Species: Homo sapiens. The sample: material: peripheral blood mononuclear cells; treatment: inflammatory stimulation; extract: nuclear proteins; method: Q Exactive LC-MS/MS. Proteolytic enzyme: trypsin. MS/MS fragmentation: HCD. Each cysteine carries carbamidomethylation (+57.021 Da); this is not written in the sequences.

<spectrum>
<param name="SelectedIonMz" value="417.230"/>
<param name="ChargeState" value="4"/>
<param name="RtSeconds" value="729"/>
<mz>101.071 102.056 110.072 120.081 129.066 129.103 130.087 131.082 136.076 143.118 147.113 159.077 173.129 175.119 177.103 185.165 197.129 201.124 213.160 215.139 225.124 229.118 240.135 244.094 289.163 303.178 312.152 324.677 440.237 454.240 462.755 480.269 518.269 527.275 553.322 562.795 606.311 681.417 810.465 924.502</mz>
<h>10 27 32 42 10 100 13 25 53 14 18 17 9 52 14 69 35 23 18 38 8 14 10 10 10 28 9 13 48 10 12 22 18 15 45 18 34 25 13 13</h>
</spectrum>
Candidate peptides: {"LVELSAENEKLHQR": "confident, 99%"}
Modifications: none | Molecular formula: C71H120N22O24 | Explained intensity: 57% | Source protein: CCAAT/enhancer-binding protein delta (CEBPD, P49716) | Residues: 223-236 | Observed mass: 1664.891 Da
Ion assignments:
175.12: y1
303.18: y2
440.24: y3
553.32: y4
681.42: y5
810.47: y6
924.50: y7
462.76: y7++
527.28: y8++
562.80: y9++
606.31: y10++
213.16: b2
454.24: y7-NH3++
185.17: a2
131.08: int. SA-CO
159.08: int. SA
173.13: int. LS-CO
201.12: int. LS
229.12: int. VE
244.09: int. EN
101.07: immonium Q
102.06: immonium E
110.07: immonium H